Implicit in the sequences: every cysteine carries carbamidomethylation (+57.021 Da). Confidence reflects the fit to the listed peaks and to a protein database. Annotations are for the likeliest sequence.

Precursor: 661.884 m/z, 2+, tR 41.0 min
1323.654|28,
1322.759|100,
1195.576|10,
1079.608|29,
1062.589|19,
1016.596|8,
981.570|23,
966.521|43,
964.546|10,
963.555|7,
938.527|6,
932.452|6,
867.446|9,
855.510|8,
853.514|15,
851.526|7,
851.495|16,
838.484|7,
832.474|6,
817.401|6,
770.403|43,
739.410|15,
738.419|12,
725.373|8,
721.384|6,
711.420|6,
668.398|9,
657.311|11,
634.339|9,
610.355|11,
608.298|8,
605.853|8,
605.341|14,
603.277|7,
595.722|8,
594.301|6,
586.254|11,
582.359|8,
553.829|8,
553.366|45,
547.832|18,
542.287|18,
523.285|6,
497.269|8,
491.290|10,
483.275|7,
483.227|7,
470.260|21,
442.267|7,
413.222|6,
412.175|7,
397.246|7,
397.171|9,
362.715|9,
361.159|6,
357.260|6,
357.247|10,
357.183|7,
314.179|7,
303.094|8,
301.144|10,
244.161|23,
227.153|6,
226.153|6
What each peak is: 1322.759 is parent, 553.366 is y5, 770.403 is b7, 966.521 is b9, 1079.608 is b10, 981.570 is y9, 244.161 is y2, 470.260 is b4, 1062.589 is b10-NH3, 547.832 is y10 2+, 853.514 is y8, 605.341 is y11 2+, 357.247 is y3, 491.290 is y9 2+, 964.546 is y9-NH3, 867.446 is b8, 668.398 is y6, 442.267 is a4, 963.555 is y9-H2O, 314.179 is QGK internal, 938.527 is a9, 226.153 is y2-H2O
Rank 1: LDIQGKDPVIPK (prob. 99%)
Modified residues: none; Molecular formula: C60H103N15O18; Theoretical neutral mass: 1321.7606 Da; Intensity explained: 56%; Backbone bonds with an ion: 9 of 11; Protein: Haptoglobin (A0A8C9XUZ7); Position in protein: 82-93

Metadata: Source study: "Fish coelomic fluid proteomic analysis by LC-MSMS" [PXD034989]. Protease used: trypsin. Spectrometer: timsTOF Pro.